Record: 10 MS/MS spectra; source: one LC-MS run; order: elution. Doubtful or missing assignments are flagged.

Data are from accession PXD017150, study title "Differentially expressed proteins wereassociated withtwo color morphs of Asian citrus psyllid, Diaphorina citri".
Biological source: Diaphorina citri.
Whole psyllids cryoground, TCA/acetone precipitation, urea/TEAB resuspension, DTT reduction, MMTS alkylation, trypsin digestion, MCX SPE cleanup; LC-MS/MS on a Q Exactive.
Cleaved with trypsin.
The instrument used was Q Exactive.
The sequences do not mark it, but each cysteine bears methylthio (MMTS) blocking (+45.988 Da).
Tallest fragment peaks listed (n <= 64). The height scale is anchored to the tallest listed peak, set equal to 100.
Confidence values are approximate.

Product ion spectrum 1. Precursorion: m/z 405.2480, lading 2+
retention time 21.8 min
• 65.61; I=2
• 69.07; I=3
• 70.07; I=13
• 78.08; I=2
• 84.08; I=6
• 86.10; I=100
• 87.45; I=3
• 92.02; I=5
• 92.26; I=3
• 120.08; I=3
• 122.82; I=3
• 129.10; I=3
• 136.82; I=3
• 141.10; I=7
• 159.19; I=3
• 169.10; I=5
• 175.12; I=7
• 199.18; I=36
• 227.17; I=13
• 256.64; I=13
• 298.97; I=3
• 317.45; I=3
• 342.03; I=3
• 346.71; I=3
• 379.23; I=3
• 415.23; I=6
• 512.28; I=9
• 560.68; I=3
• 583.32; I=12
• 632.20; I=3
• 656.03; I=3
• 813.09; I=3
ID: IIAPPE[Methyl]R 90%
Precursor neutral mass: 808.481 Da | Order not shown by the fragments: P5-E6
What each peak is: imm P at 70.07; imm L/I at 86.10; int. AP-CO at 141.10; int. AP at 169.10; y1 at 175.12; a2 at 199.18; b2 at 227.17; y4^2+ at 256.64; y3 at 415.23; y4 at 512.28; y5 at 583.32

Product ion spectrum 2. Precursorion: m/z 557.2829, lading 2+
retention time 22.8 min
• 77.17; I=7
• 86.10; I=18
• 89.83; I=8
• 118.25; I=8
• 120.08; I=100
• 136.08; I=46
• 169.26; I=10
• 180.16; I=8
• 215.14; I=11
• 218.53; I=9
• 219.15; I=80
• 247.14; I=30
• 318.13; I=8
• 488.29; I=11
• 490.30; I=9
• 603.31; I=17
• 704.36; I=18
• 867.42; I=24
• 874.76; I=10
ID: VFYTN[Deamidated]QNVK 85%; or VFYTNQN[Deamidated]VK 10%
Localization is not certain.
Precursor neutral mass: 1112.551 Da | Order not shown by the fragments: V1-F2, Q6-K9
What each peak is, assuming the first: imm F at 120.08; imm Y at 136.08; a2 at 219.15; b2 at 247.14; y4 at 488.29; y5 at 603.31; y6 at 704.36; y7 at 867.42

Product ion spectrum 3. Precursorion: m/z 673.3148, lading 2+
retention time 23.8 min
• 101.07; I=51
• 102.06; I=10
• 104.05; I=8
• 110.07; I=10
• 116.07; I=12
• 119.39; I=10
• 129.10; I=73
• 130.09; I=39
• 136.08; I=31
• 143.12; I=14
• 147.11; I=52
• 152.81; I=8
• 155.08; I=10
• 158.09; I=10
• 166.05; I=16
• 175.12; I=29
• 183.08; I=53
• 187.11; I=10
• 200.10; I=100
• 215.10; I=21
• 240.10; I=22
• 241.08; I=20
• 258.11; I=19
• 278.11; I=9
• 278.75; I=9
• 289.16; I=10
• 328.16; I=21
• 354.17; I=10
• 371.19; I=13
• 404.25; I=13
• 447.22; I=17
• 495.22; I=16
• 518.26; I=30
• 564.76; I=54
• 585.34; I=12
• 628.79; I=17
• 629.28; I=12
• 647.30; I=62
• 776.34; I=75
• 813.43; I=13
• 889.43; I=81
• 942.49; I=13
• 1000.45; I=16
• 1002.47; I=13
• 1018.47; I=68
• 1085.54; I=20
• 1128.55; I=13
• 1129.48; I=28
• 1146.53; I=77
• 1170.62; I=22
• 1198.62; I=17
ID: AQQELEEAE[Methyl]ER 45%; or AQQELEEAEE[Methyl]R 45%
Localization is not certain.
Precursor neutral mass: 1344.615 Da
What each peak is, assuming the first: imm Q at 101.07; imm E at 102.06; y1-NH3 at 158.09; y1 at 175.12; b2-NH3 at 183.08; int. AE[Methyl]-CO at 187.11; b2 at 200.10; int. AE[Methyl] at 215.10; int. QE-H2O at 240.10; int. QE at 258.11; b3 at 328.16; int. QEL at 371.19; y3 at 447.22; y4 at 518.26; y9-H2O^2+ at 564.76; y10-H2O^2+ at 628.79; y5 at 647.30; y6 at 776.34; y7 at 889.43; y8-H2O at 1000.45; y8 at 1018.47; y9 at 1146.53

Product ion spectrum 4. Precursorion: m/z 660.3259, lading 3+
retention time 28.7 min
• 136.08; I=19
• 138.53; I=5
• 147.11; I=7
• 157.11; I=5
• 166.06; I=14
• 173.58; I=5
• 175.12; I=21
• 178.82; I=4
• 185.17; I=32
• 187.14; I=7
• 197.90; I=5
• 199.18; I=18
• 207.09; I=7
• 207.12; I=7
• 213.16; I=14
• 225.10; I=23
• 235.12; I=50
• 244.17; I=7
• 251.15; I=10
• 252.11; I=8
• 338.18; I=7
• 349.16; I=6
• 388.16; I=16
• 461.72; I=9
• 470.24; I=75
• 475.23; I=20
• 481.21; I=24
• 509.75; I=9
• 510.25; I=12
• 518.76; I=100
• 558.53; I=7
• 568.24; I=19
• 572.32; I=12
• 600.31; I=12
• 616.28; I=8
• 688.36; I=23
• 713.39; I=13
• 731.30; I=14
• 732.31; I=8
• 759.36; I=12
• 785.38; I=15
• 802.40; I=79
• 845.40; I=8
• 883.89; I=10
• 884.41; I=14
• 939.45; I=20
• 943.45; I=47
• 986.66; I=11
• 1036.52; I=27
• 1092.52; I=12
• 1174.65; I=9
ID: VLYSHIDDPHNQE[Methyl]IER 45%; or VLYSHIDDPHNQEIE[Methyl]R 45%
Localization is not certain.
Precursor neutral mass: 1977.956 Da
What each peak is, assuming the first: imm Y at 136.08; y1-H2O at 157.11; y1 at 175.12; a2 at 185.17; int. SH-H2O at 207.09; int. PH-CO at 207.12; b2 at 213.16; int. SH at 225.10; int. PH at 235.12; int. HI at 251.15; int. HN at 252.11; int. SHI at 338.18; int. PHN at 349.16; int. YSH at 388.16; y7-NH3^2+ at 461.72; y7^2+ at 470.24; int. HIDD at 481.21; y8-NH3^2+ at 510.25; y8^2+ at 518.76; a5 at 572.32; b5 at 600.31; y5 at 688.36; b6 at 713.39; y6-NH3 at 785.38; y6 at 802.40; y7 at 939.45; b8 at 943.45; y8 at 1036.52

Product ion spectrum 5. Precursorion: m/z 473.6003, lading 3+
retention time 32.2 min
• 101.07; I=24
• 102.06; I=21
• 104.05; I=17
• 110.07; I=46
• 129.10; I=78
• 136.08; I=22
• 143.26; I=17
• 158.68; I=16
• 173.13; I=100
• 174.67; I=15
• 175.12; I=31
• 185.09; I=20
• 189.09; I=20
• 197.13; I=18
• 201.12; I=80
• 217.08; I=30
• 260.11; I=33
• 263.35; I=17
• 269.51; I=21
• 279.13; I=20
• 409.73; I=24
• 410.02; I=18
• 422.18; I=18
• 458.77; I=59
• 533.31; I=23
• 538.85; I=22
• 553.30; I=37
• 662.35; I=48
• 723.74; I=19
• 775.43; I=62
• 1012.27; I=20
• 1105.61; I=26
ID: unknown
Precursor neutral mass: 1417.779 Da

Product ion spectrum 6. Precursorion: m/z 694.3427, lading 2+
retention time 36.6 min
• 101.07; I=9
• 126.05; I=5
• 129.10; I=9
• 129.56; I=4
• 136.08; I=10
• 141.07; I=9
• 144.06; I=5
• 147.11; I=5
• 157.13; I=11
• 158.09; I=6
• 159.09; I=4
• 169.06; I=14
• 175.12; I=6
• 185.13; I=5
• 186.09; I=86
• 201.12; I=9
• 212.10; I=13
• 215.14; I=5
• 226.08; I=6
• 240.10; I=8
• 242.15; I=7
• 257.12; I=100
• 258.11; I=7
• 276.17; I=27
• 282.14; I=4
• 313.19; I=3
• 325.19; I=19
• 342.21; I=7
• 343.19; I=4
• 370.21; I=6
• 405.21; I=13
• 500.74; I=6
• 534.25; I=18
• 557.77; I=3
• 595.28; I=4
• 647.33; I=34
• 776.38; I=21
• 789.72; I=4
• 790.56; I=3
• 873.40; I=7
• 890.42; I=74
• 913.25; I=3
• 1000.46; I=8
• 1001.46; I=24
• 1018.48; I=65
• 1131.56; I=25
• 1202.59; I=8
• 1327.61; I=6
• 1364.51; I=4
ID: ANALQNELEE[Methyl]SR 85%
Precursor neutral mass: 1386.671 Da | Order not shown by the fragments: A1-N2, E10-S11
What each peak is: imm Q at 101.07; int. AL-CO at 157.13; a2 at 158.09; b2-NH3 at 169.06; y1 at 175.12; int. AL at 185.13; b2 at 186.09; b3-NH3 at 240.10; int. LQ at 242.15; b3 at 257.12; int. ALQ at 313.19; a4 at 342.21; b4 at 370.21; y3 at 405.21; y8-H2O^2+ at 500.74; y4 at 534.25; y9-NH3^2+ at 557.77; b6-NH3 at 595.28; y5 at 647.33; y6 at 776.38; y7 at 890.42; y8-H2O at 1000.46; y8 at 1018.48; y9 at 1131.56; y10 at 1202.59

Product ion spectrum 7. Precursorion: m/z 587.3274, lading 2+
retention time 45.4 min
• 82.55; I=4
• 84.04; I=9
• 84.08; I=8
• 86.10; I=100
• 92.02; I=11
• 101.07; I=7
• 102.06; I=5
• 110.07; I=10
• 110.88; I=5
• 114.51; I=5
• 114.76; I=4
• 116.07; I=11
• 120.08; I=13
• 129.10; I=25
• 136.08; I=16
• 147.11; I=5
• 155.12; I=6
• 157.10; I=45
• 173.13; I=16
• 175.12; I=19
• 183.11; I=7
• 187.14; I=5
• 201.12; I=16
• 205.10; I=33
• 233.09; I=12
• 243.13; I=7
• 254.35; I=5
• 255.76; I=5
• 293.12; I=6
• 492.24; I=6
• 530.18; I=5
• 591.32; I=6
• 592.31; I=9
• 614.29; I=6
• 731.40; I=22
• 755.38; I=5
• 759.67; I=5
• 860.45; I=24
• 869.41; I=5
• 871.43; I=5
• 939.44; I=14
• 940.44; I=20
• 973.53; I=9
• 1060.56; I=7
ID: unidentified
Precursor neutral mass: 1172.640 Da

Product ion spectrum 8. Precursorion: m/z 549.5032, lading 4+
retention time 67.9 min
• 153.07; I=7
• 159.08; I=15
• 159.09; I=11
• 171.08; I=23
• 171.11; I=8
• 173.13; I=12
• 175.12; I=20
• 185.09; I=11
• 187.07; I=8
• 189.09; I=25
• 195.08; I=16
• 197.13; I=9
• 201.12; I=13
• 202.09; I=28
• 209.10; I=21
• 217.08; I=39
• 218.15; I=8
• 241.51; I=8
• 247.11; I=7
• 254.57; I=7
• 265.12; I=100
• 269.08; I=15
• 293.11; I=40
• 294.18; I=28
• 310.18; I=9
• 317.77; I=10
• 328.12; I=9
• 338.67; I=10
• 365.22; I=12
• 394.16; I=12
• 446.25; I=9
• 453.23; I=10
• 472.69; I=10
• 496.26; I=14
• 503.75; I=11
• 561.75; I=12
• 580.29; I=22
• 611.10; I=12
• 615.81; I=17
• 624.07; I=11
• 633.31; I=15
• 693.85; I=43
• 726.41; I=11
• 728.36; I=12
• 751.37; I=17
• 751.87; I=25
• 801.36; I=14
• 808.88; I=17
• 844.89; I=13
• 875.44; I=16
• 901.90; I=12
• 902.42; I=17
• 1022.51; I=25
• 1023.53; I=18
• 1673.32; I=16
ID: YETDANN[Deamidated]GVAHFLEHMAFK 85%
Precursor neutral mass: 2193.984 Da | Order not shown by the fragments: Y1-E2, D4-N6, G8-V9, L13-E14, F18-K19
What each peak is: a2 at 265.12; b2 at 293.11; y2 at 294.18; y3 at 365.22; b3 at 394.16; y4 at 496.26; y9^2+ at 580.29; y10^2+ at 615.81; y5 at 633.31; y12^2+ at 693.85; y13^2+ at 751.37; y13^2+ 13C at 751.87; y7 at 875.44; y8 at 1022.51

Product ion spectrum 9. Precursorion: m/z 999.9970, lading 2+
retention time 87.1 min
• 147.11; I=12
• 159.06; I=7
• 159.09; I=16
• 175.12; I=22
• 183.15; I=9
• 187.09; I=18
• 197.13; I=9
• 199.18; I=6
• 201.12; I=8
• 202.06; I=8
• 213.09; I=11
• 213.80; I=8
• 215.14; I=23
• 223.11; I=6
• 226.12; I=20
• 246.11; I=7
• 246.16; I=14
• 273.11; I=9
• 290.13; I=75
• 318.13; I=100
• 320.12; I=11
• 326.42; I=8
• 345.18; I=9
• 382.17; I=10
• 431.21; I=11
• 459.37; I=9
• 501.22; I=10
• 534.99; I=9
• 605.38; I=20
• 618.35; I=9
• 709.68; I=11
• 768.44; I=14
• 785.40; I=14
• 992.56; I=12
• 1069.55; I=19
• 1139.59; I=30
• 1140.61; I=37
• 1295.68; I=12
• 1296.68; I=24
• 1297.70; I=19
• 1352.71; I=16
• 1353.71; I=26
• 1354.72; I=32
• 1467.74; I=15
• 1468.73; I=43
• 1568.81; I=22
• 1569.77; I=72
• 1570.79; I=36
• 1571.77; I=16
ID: MWITNGGVAN[Deamidated]WYFVLAR 90%
Precursor neutral mass: 1997.979 Da | Order not shown by the fragments: M1-W2, G7-A9, N10-W11, F13-L15
What each peak is: imm W at 159.09; y1 at 175.12; y2 at 246.16; a2 at 290.13; b2 at 318.13; b3 at 431.21; y5 at 605.38; y6 at 768.44; y8 at 1069.55; y11 at 1296.68; y12 at 1353.71; y12 13C at 1354.72; y13 at 1467.74; y14 at 1568.81

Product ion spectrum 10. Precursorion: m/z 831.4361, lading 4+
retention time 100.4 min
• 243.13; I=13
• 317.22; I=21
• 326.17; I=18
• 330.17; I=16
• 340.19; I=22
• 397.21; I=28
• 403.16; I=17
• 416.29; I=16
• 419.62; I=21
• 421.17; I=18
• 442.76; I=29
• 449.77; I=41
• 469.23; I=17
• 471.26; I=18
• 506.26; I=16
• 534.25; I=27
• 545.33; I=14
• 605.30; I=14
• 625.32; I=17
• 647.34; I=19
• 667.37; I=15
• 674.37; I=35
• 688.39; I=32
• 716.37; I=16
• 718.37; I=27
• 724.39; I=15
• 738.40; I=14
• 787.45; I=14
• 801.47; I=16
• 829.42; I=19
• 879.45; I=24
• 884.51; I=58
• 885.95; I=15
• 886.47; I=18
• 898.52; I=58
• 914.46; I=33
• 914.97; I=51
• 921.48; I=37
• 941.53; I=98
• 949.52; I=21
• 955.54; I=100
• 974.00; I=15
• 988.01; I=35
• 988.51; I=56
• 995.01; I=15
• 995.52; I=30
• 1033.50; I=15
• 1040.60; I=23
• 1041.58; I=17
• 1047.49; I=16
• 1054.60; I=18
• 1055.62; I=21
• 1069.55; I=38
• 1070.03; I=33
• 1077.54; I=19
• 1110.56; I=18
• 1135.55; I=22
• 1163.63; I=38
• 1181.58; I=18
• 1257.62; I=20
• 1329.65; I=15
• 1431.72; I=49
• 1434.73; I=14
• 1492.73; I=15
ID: no confident match
Precursor neutral mass: 3321.715 Da